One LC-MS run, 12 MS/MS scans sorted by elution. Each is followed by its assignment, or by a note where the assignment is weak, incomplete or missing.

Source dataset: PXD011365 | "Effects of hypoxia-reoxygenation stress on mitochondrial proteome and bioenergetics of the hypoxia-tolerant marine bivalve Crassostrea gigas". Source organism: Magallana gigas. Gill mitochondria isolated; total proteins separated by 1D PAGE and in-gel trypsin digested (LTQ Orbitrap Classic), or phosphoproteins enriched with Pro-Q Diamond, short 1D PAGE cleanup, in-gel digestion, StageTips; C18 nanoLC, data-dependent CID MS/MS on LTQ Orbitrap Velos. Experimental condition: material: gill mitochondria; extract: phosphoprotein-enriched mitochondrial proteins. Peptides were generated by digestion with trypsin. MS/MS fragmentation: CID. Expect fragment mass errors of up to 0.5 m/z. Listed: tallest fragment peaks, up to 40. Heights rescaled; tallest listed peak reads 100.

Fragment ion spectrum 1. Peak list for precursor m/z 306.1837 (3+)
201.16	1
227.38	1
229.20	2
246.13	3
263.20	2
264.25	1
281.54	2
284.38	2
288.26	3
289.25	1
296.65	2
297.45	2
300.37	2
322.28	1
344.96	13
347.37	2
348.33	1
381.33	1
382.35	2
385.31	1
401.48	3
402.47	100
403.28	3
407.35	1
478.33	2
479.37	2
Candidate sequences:
- EVRMLIR | speculative
- C(pam)LNIRVK | speculative
The fragments do not clearly separate these candidates.
Peak annotations for the first candidate:
201.16	1	?
227.38	1	?
229.20	2	b(2)
246.13	3	?
263.20	2	?
264.25	1	?
281.54	2	?
284.38	2	?
288.26	3	y(2)
289.25	1	?
296.65	2	?
297.45	2	?
300.37	2	?
322.28	1	?
344.96	13	y(5)++
347.37	2	?
348.33	1	?
381.33	1	?
382.35	2	?
385.31	1	?
401.48	3	y(3)
402.47	100	?
403.28	3	?
407.35	1	?
478.33	2	?
479.37	2	?

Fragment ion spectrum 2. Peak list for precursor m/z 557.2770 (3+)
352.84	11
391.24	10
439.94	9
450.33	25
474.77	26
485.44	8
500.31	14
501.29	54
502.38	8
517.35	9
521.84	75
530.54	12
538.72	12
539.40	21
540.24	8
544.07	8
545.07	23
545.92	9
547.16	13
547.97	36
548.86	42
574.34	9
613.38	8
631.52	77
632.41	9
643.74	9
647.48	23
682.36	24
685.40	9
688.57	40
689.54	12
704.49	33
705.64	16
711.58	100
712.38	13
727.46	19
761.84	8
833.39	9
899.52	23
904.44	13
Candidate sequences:
- FTC(cam)PASQC(pam)PIIHPK | tentative
Peak annotations:
352.84	11	y(6)++
391.24	10	b(3)-H2O
439.94	9	y(7)++
450.33	25	?
474.77	26	y(12)+++ or b(8)-H2O++
485.44	8	?
500.31	14	?
501.29	54	?
502.38	8	?
517.35	9	?
521.84	75	?
530.54	12	?
538.72	12	?
539.40	21	?
540.24	8	?
544.07	8	?
545.07	23	?
545.92	9	?
547.16	13	y(9)++
547.97	36	?
548.86	42	?
574.34	9	?
613.38	8	?
631.52	77	y(11)++
632.41	9	?
643.74	9	?
647.48	23	?
682.36	24	?
685.40	9	?
688.57	40	?
689.54	12	?
704.49	33	y(6)
705.64	16	y(6) 13C
711.58	100	y(12)++
712.38	13	?
727.46	19	?
761.84	8	y(13)++
833.39	9	?
899.52	23	?
904.44	13	?

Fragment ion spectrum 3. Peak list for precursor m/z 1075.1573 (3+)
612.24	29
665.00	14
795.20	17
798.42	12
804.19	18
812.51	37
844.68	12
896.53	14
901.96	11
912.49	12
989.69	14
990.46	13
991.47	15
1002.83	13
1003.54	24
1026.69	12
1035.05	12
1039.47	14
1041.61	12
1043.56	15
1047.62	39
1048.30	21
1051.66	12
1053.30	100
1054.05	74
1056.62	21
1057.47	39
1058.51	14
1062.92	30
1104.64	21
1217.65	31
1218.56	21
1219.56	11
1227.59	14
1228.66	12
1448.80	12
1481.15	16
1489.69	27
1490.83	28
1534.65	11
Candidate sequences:
- VSGM(ox)SVREEIITTDDEDTSNNNSVSGSHPK with an M+2 precursor | good
Bonds covered: 10 of 29
Peak annotations:
612.24	29	y(6)
665.00	14	y(13)++
795.20	17	?
798.42	12	y(8)
804.19	18	?
812.51	37	?
844.68	12	y(16)++
896.53	14	?
901.96	11	y(17)++
912.49	12	y(9)
989.69	14	?
990.46	13	?
991.47	15	b(9)
1002.83	13	y(19)++
1003.54	24	?
1026.69	12	?
1035.05	12	?
1039.47	14	?
1041.61	12	b(19)++ or y(29)+++
1043.56	15	?
1047.62	39	?
1048.30	21	?
1051.66	12	?
1053.30	100	?
1054.05	74	?
1056.62	21	?
1057.47	39	?
1058.51	14	?
1062.92	30	?
1104.64	21	b(10)
1217.65	31	b(11)
1218.56	21	b(11) 13C
1219.56	11	?
1227.59	14	y(12)
1228.66	12	y(12) 13C
1448.80	12	?
1481.15	16	?
1489.69	27	y(27)++ or b(28)++
1490.83	28	?
1534.65	11	b(14)

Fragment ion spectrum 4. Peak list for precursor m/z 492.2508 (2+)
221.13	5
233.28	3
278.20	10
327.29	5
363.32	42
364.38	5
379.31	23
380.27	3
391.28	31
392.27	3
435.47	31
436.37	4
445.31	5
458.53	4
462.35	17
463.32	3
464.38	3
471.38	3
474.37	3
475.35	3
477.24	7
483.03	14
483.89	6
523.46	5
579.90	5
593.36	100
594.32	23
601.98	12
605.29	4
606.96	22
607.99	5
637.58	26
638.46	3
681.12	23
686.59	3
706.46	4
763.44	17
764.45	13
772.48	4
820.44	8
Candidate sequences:
- YGGIVN(deam)GFR | good
Precursor mass error: -0.2 ppm
Bonds covered: 5 of 8
Peak annotations:
221.13	5	b(2)
233.28	3	?
278.20	10	b(3)
327.29	5	?
363.32	42	?
364.38	5	?
379.31	23	y(3)
380.27	3	y(3) 13C
391.28	31	b(4)
392.27	3	b(4) 13C
435.47	31	?
436.37	4	?
445.31	5	?
458.53	4	?
462.35	17	a(5)
463.32	3	?
464.38	3	?
471.38	3	?
474.37	3	?
475.35	3	?
477.24	7	y(4)-NH3
483.03	14	?
483.89	6	?
523.46	5	?
579.90	5	?
593.36	100	y(5)
594.32	23	y(5) 13C
601.98	12	?
605.29	4	b(6)
606.96	22	?
607.99	5	?
637.58	26	?
638.46	3	?
681.12	23	?
686.59	3	?
706.46	4	y(6)
763.44	17	y(7)
764.45	13	?
772.48	4	?
820.44	8	y(8)

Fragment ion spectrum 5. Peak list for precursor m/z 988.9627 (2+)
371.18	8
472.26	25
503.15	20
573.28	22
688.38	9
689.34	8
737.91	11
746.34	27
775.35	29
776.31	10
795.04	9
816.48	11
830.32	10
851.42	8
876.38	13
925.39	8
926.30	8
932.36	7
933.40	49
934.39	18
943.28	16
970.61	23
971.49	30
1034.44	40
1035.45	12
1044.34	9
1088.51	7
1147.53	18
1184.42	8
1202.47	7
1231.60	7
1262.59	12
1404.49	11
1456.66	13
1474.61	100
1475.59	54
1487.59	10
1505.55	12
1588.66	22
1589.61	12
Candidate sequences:
- C(pam)TLNPDDLTGTSDTPISR | fair
Peak annotations:
371.18	8	b(3)-H2O
472.26	25	y(4)
503.15	20	b(4)
573.28	22	y(5)
688.38	9	y(6)
689.34	8	?
737.91	11	y(14)++
746.34	27	?
775.35	29	y(7)
776.31	10	y(7) 13C
795.04	9	y(15)++
816.48	11	?
830.32	10	b(7)
851.42	8	y(16)++
876.38	13	y(8)
925.39	8	b(8)-H2O
926.30	8	b(8)-NH3
932.36	7	?
933.40	49	y(9)
934.39	18	y(9) 13C
943.28	16	b(8)
970.61	23	?
971.49	30	?
1034.44	40	y(10)
1035.45	12	y(10) 13C
1044.34	9	b(9)
1088.51	7	?
1147.53	18	y(11)
1184.42	8	b(11)-H2O
1202.47	7	b(11)
1231.60	7	?
1262.59	12	y(12)
1404.49	11	b(13)
1456.66	13	y(14)-H2O
1474.61	100	y(14)
1475.59	54	y(14) 13C
1487.59	10	b(14)-H2O
1505.55	12	b(14)
1588.66	22	y(15)
1589.61	12	y(15) 13C

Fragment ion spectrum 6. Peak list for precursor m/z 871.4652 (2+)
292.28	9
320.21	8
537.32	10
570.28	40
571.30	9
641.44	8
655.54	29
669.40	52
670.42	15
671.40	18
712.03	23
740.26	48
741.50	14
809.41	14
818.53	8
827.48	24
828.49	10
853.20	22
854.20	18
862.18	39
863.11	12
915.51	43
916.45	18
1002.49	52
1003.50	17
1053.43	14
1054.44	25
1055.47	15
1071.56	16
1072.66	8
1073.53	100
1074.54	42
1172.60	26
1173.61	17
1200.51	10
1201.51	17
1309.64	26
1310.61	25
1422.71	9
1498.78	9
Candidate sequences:
- (cam)-YVIHVASPFPTQTPK | fair
Peak annotations:
292.28	9	a(2)
320.21	8	b(2)
537.32	10	y(10)++
570.28	40	b(4)
571.30	9	b(4) 13C
641.44	8	a(5)
655.54	29	y(12)++
669.40	52	b(5)
670.42	15	b(5) 13C
671.40	18	y(6)
712.03	23	y(13)++
740.26	48	b(6)
741.50	14	?
809.41	14	b(7)-H2O
818.53	8	y(7)
827.48	24	b(7)
828.49	10	b(7) 13C
853.20	22	?
854.20	18	?
862.18	39	parent-H2O++
863.11	12	?
915.51	43	y(8)
916.45	18	y(8) 13C
1002.49	52	y(9)
1003.50	17	y(9) 13C
1053.43	14	?
1054.44	25	?
1055.47	15	?
1071.56	16	b(9)
1072.66	8	b(9) 13C
1073.53	100	y(10)
1074.54	42	y(10) 13C
1172.60	26	y(11)
1173.61	17	y(11) 13C
1200.51	10	?
1201.51	17	?
1309.64	26	y(12)
1310.61	25	y(12) 13C
1422.71	9	y(13)
1498.78	9	b(13)

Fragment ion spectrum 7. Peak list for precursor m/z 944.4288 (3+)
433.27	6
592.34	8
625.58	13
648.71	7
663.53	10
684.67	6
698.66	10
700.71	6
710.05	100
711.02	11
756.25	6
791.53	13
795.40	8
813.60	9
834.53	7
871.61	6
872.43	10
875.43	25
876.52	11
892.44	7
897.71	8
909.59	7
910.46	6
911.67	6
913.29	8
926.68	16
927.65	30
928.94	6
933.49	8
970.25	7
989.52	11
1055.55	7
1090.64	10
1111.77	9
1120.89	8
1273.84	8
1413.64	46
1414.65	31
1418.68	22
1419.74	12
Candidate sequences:
- TAISSYFQHNTYPGC(pam)TNPDAPNFSK | tentative
Peak annotations:
433.27	6	?
592.34	8	y(5)
625.58	13	?
648.71	7	?
663.53	10	y(6)
684.67	6	?
698.66	10	?
700.71	6	?
710.05	100	y(13)++
711.02	11	?
756.25	6	?
791.53	13	y(14)++
795.40	8	?
813.60	9	?
834.53	7	?
871.61	6	b(15)++
872.43	10	?
875.43	25	y(8)
876.52	11	y(8) 13C
892.44	7	?
897.71	8	?
909.59	7	?
910.46	6	?
911.67	6	?
913.29	8	?
926.68	16	?
927.65	30	?
928.94	6	?
933.49	8	?
970.25	7	?
989.52	11	y(9)
1055.55	7	?
1090.64	10	y(10)
1111.77	9	b(20)-H2O++
1120.89	8	b(20)++
1273.84	8	y(22)++
1413.64	46	b(12)
1414.65	31	b(12) 13C
1418.68	22	y(13)
1419.74	12	y(13) 13C

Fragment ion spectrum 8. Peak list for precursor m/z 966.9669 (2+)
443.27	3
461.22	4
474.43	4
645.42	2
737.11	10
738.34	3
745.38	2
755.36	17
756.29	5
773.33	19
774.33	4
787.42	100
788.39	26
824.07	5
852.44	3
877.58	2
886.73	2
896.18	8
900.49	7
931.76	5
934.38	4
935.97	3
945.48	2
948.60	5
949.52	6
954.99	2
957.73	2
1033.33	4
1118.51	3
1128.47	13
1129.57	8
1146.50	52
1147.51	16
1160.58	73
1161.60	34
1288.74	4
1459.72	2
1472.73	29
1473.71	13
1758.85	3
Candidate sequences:
- AASGC(pam)PSQPYIPSELWR | fair
Peak annotations:
443.27	3	b(5)-H2O
461.22	4	b(5)
474.43	4	y(3)
645.42	2	?
737.11	10	y(12)++
738.34	3	?
745.38	2	a(8)
755.36	17	b(8)-H2O
756.29	5	?
773.33	19	b(8)
774.33	4	b(8) 13C
787.42	100	y(6)
788.39	26	y(6) 13C
824.07	5	y(13)++
852.44	3	?
877.58	2	?
886.73	2	?
896.18	8	y(15)++
900.49	7	y(7)
931.76	5	?
934.38	4	?
935.97	3	?
945.48	2	?
948.60	5	?
949.52	6	?
954.99	2	?
957.73	2	?
1033.33	4	b(10)
1118.51	3	a(11)
1128.47	13	b(11)-H2O
1129.57	8	b(11)-H2O 13C
1146.50	52	b(11)
1147.51	16	b(11) 13C
1160.58	73	y(9)
1161.60	34	y(9) 13C
1288.74	4	y(10)
1459.72	2	b(14)
1472.73	29	y(12)
1473.71	13	y(12) 13C
1758.85	3	b(16)

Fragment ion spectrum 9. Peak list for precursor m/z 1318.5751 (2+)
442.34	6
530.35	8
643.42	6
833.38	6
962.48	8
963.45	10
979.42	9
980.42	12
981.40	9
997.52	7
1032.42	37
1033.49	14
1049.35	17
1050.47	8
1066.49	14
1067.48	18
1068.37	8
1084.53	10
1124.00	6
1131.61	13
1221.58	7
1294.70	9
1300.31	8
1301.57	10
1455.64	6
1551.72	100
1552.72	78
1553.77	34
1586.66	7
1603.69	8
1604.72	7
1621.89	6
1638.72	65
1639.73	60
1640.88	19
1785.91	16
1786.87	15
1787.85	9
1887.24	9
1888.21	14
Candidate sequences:
- GFGQMNNTFSPC(cam)YVC(cam)NDIAQPSK with an M+1 precursor | good
Bonds covered: 8 of 22
Peak annotations:
442.34	6	y(4)-NH3
530.35	8	y(5)
643.42	6	y(6)
833.38	6	b(8)-NH3
962.48	8	?
963.45	10	?
979.42	9	b(9)-H2O
980.42	12	b(9)-NH3
981.40	9	b(9)-NH3 13C
997.52	7	b(9)
1032.42	37	y(9)
1033.49	14	y(9) 13C
1049.35	17	?
1050.47	8	?
1066.49	14	b(10)-H2O
1067.48	18	b(10)-NH3
1068.37	8	b(10)-NH3 13C
1084.53	10	b(10)
1124.00	6	?
1131.61	13	y(10)
1221.58	7	?
1294.70	9	y(11)
1300.31	8	?
1301.57	10	?
1455.64	6	?
1551.72	100	y(13)
1552.72	78	y(13) 13C
1553.77	34	?
1586.66	7	b(14)-NH3
1603.69	8	b(14)
1604.72	7	b(14) 13C
1621.89	6	y(14)-NH3
1638.72	65	y(14)
1639.73	60	y(14) 13C
1640.88	19	?
1785.91	16	y(15)
1786.87	15	y(15) 13C
1787.85	9	?
1887.24	9	?
1888.21	14	?

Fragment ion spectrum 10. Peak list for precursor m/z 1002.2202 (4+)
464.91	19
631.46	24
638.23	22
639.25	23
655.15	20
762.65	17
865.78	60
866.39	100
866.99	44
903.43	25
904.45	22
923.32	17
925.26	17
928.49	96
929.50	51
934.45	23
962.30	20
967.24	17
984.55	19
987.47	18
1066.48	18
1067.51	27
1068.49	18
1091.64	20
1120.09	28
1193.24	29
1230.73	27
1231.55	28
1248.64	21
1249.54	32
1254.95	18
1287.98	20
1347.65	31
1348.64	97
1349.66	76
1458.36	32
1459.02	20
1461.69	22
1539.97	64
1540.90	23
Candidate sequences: no peptide assigned

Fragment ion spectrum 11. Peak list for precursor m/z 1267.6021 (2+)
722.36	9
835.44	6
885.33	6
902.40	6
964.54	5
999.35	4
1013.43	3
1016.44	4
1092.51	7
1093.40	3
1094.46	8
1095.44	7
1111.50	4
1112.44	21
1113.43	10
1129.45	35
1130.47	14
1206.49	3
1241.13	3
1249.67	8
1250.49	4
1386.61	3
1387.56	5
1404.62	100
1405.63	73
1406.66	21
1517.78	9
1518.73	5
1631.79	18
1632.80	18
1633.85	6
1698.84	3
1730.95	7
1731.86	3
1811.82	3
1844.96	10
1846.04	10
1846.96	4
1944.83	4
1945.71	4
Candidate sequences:
- GSDC(cam)GIVNVNIPTNGAEIGGAFGGEK with an M+1 precursor | good
Bonds covered: 10 of 25
Peak annotations:
722.36	9	y(8)
835.44	6	y(9)
885.33	6	b(9)-NH3
902.40	6	b(9)
964.54	5	y(10)
999.35	4	b(10)-NH3
1013.43	3	?
1016.44	4	b(10)
1092.51	7	y(12)
1093.40	3	y(12) 13C
1094.46	8	?
1095.44	7	?
1111.50	4	b(11)-H2O
1112.44	21	b(11)-NH3
1113.43	10	b(11)-NH3 13C
1129.45	35	b(11)
1130.47	14	b(11) 13C
1206.49	3	y(13)
1241.13	3	?
1249.67	8	?
1250.49	4	?
1386.61	3	y(15)-H2O
1387.56	5	y(15)-NH3
1404.62	100	y(15)
1405.63	73	y(15) 13C
1406.66	21	?
1517.78	9	y(16)
1518.73	5	y(16) 13C
1631.79	18	y(17)
1632.80	18	y(17) 13C
1633.85	6	?
1698.84	3	b(17)
1730.95	7	y(18)
1731.86	3	y(18) 13C
1811.82	3	b(18)
1844.96	10	y(19)
1846.04	10	y(19) 13C
1846.96	4	?
1944.83	4	?
1945.71	4	?

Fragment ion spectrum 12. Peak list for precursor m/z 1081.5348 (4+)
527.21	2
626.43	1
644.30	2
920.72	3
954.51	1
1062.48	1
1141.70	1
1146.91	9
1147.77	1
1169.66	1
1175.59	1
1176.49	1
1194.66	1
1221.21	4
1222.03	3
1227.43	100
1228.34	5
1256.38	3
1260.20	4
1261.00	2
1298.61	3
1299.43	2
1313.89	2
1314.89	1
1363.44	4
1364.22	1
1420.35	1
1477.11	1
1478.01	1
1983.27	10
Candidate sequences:
- WSGVDVPGSPFQINIVDTQQELEQVLHDASFAQSSVTHR with an M+1 precursor | fair
Peak annotations:
527.21	2	?
626.43	1	?
644.30	2	b(6)
920.72	3	?
954.51	1	?
1062.48	1	?
1141.70	1	?
1146.91	9	y(30)+++
1147.77	1	?
1169.66	1	?
1175.59	1	?
1176.49	1	?
1194.66	1	?
1221.21	4	?
1222.03	3	?
1227.43	100	y(33)+++
1228.34	5	?
1256.38	3	y(22)++
1260.20	4	y(34)+++
1261.00	2	?
1298.61	3	y(35)+++
1299.43	2	?
1313.89	2	?
1314.89	1	?
1363.44	4	y(24)++
1364.22	1	?
1420.35	1	?
1477.11	1	?
1478.01	1	?
1983.27	10	?